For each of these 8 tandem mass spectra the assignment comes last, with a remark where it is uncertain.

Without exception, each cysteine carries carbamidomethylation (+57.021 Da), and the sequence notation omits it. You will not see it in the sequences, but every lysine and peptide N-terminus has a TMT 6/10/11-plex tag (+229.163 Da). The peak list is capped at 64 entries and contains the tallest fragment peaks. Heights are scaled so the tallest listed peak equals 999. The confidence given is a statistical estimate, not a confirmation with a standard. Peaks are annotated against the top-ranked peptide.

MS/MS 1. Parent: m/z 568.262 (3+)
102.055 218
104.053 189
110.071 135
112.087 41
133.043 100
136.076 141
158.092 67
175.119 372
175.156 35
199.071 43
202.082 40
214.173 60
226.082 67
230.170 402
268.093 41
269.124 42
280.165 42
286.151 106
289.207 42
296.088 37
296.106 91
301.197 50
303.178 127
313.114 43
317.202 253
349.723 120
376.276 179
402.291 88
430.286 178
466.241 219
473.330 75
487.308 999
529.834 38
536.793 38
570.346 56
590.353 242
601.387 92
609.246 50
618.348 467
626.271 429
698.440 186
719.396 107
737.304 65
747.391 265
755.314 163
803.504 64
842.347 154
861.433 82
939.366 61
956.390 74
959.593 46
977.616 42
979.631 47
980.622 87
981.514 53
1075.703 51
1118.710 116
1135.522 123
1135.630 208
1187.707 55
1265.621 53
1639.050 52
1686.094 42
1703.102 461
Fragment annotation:
- y1, 175.119
- y2, 303.178
- y3, 466.241
- y4, 626.271
- y5, 755.314
- y6, 842.347
- y7, 956.390
- b1, 317.202
- b2, 430.286
- b3, 487.308
- b4, 618.348
- b5, 747.391
- b6, 861.433
- y1-NH3, 158.092
- y2-NH3, 286.151
- y4-NH3, 609.246
- y5-H2O, 737.304
- y7-NH3, 939.366
- a1, 289.207
- a2, 402.291
- a4, 590.353
- a5, 719.396
- internal NS, 202.082
- imm E, 102.055
- imm M, 104.053
- imm R-NH3, 112.087
- imm C(cam), 133.043
- imm Y, 136.076
- intact tag, 230.170
Match: SIGMENSECYQR (firm)
Molecular formula: C66[13C]4H112N19[15N]O25S2; Protein match: Major facilitator superfamily domain-containing protein 4A (MFSD4A, Q8N468)

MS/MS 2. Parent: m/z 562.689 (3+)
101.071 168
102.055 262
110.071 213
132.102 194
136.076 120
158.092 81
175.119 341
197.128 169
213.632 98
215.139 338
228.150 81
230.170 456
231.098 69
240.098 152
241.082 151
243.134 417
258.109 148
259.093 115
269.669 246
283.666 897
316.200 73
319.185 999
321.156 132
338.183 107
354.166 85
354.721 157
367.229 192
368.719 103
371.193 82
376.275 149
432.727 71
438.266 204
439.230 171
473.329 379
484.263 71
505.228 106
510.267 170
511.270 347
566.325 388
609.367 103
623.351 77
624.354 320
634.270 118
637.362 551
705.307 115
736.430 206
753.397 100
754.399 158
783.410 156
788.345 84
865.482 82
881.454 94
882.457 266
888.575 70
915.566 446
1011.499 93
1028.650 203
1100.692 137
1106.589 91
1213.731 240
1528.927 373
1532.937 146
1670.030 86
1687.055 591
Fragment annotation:
- y1, 376.275
- y2, 473.329
- b4, 915.566
- b5, 1028.650
- b7, 1213.731
- imm Q, 101.071
- imm E, 102.055
- intact tag, 230.170
Match: QKAELANPK (good)
Molecular formula: C67[13C]12H135N16[15N]3O20; Protein match: Dehydrogenase/reductase SDR family member 9 (DHRS9, Q9BPW9)

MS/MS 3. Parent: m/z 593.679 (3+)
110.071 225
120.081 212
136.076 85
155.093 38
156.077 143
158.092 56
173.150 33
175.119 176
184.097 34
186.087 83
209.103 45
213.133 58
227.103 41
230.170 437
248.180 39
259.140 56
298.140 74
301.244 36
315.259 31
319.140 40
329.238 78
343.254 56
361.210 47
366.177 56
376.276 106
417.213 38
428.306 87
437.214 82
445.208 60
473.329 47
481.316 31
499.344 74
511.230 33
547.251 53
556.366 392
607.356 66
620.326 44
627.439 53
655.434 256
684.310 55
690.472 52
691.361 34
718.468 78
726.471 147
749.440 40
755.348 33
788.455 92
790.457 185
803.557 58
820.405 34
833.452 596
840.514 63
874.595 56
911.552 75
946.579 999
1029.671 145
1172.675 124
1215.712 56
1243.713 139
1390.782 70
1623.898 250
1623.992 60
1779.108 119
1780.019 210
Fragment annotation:
- y1, 175.119
- y5, 607.356
- y7, 833.452
- b1, 361.210
- b2, 718.468
- b4, 946.579
- b6, 1172.675
- b7, 1243.713
- b8, 1390.782
- y1-NH3, 158.092
- y2-NH3, 259.140
- a2, 690.472
- a3, 803.557
- a7, 1215.712
- internal PEA, 298.140
- internal PEAF, 445.208
- imm F, 120.081
- intact tag, 230.170
Match: MKIDPEAFITR (firm)
Molecular formula: C75[13C]8H137N17[15N]2O21S; Protein match: Stalled ribosome sensor GCN1 (GCN1, Q92616)

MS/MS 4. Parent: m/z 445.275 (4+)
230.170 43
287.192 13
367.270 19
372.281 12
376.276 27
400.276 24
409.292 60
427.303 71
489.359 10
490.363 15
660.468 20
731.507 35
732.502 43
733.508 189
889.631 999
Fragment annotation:
- y1, 376.276
- intact tag, 230.170
Match: TVTISKPCGK (tentative)

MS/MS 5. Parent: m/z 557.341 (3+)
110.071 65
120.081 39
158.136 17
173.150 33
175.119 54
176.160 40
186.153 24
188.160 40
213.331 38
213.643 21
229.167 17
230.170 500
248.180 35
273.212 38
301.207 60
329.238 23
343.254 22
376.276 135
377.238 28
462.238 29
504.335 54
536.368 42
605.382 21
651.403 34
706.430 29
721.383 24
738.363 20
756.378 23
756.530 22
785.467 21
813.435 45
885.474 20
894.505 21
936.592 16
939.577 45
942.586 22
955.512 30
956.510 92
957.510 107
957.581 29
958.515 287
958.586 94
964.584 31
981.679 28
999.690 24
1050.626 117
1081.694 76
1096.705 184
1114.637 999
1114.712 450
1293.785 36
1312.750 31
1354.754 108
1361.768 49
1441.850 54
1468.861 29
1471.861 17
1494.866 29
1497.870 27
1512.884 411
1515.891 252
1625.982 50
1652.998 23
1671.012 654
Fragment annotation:
- y1, 376.276
- y2, 504.335
- y3, 605.382
- y4, 706.430
- y7, 1293.785
- b1, 377.238
- b4, 964.584
- a4, 936.592
- imm F, 120.081
- intact tag, 230.170
Match: FTKETTQK (good)
Molecular formula: C67[13C]12H131N14[15N]3O21; Protein match: Tripartite motif-containing protein 29 (TRIM29, Q14134)

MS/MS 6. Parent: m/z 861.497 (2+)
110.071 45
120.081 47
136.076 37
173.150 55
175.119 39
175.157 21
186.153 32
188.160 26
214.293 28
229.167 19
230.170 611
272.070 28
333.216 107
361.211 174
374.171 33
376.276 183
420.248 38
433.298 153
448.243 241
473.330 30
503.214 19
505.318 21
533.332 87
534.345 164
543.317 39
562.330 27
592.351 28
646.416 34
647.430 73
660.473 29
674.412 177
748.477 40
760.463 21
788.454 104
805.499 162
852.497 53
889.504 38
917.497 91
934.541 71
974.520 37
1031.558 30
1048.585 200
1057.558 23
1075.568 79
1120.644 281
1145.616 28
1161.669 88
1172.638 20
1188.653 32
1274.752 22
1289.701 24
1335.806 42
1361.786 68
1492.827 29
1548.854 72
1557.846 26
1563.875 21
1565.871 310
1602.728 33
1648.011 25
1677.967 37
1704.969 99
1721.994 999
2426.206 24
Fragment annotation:
- y1, 376.276
- y2, 433.298
- y3, 534.345
- y4, 647.430
- y5, 748.477
- y6, 805.499
- y7, 934.541
- y8, 1048.585
- y9, 1161.669
- y10, 1274.752
- y11, 1361.786
- b1, 361.211
- b2, 448.243
- b4, 674.412
- b5, 788.454
- b6, 917.497
- b7, 974.520
- b8, 1075.568
- b9, 1188.653
- b10, 1289.701
- y8-NH3, 1031.558
- b3-H2O, 543.317
- b8-H2O, 1057.558
- a1, 333.216
- a2, 420.248
- a3, 533.332
- a4, 646.416
- a5, 760.463
- a6, 889.504
- precursor-H2O^2+, 852.497
- precursor, 1721.994
- intact tag, 230.170
Match: MSLINEGTLTGK (firm)
Molecular formula: C69[13C]8H134N16[15N]2O23S; Protein match: Collagen alpha-5(VI) chain (COL6A5, A8TX70)

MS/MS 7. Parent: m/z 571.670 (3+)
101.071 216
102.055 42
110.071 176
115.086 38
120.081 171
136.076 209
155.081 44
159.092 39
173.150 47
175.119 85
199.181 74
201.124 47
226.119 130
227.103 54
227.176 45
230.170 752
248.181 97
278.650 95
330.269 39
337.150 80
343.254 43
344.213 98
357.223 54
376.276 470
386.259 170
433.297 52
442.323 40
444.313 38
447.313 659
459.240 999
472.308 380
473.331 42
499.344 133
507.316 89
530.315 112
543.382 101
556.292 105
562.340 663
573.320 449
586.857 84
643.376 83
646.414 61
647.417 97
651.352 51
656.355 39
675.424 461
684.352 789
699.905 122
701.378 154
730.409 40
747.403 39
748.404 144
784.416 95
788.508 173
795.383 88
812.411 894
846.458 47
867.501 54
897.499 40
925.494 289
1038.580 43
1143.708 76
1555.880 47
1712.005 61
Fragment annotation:
- y1, 376.276
- y2, 447.313
- y3, 562.340
- y4, 675.424
- y5, 788.508
- b1, 344.213
- b2, 459.240
- b3, 556.292
- b4, 684.352
- b5, 812.411
- b6, 925.494
- b7, 1038.580
- b5-NH3, 795.383
- a4, 656.355
- a5, 784.416
- a6, 897.499
- internal LL-CO, 199.181
- internal PQ, 226.119
- internal LL, 227.176
- imm Q, 101.071
- intact tag, 230.170
Match: NDPQQLLLDAK (firm)
Molecular formula: C70[13C]8H131N17[15N]2O23; Protein match: Unconventional myosin-Vb (MYO5B, Q9ULV0)

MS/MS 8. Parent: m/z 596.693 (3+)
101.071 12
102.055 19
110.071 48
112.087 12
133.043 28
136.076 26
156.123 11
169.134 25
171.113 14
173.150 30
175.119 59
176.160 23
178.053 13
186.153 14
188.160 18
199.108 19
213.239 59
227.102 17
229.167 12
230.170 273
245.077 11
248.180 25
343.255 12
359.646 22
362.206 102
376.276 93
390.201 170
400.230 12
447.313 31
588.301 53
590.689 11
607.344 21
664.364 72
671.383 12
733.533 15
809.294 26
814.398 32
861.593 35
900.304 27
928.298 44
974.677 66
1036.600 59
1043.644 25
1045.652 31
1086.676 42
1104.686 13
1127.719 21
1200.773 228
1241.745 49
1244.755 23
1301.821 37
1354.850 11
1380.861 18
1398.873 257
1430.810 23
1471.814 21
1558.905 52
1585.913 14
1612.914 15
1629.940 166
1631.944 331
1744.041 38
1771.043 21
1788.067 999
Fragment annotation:
- y1, 376.276
- y2, 733.533
- y3, 861.593
- y4, 974.677
- y6, 1200.773
- y7, 1301.821
- y8, 1398.873
- b1, 390.201
- b3, 588.301
- b5, 814.398
- y8-H2O, 1380.861
- a1, 362.206
- precursor-H2O^3+, 590.689
- precursor, 1788.067
- imm Q, 101.071
- imm E, 102.055
- imm C(cam), 133.043
- intact tag, 230.170
Match: CPTPEIQKK (firm)
Molecular formula: C71[13C]12H141N16[15N]3O21S; Protein match: Ubiquitin carboxyl-terminal hydrolase 8 (USP8, P40818)

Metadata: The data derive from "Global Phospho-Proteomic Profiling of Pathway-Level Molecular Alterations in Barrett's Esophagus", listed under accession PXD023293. Sample source (organism): Homo sapiens. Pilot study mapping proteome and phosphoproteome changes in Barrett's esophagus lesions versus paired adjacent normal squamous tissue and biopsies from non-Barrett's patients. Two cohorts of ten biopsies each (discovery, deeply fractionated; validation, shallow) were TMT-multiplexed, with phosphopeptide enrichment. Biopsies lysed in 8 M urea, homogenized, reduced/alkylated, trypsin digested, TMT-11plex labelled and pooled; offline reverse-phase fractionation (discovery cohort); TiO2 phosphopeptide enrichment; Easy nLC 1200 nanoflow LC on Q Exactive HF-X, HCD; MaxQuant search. The protease here was trypsin. The instrument was Q Exactive HF-X. Fragments with a clear isotope pattern were recalculated as singly charged ions.